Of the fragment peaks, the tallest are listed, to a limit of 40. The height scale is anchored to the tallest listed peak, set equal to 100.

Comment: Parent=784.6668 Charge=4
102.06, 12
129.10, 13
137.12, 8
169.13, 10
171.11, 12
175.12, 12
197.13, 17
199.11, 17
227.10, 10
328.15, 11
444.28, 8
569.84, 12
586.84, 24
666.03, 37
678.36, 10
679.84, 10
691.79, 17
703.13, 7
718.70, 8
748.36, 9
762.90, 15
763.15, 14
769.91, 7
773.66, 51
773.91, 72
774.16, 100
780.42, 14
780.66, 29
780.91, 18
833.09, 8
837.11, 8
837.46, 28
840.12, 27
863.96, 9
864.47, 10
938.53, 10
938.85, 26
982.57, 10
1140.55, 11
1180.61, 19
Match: TPEPVVPTAPELRPSTSTDRPVTPKPTSR with a sodium ion in place of a proton (+21.982 Da); the site is not settled [possible]
Precursor neutral mass: 3134.638 Da
Marked peaks: 175.12 is y1; 982.57 is y9; 569.84 is y10^2+; 863.96 is y16^2+; 666.03 is y18^3+; 199.11 is b2; 328.15 is b3; 1140.55 is b11; 718.70 is b20^3+; 171.11 is a2; 102.06 is immonium E; 864.47 is y16^2+ M+1

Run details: The sample under study is from Homo sapiens. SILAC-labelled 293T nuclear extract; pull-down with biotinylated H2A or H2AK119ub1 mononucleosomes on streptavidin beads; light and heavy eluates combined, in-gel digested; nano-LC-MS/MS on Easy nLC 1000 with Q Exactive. Recorded for this sample: strain: HEK293T; material: nuclear extract pull-down; extract: mononucleosome pull-down, in-gel digest; bait: H2AK119ub1 mononucleosome and unmodified H2A mononucleosome mixed. Enzymatic digestion was performed using trypsin. Mass spectrometer Q Exactive, fragmentation HCD.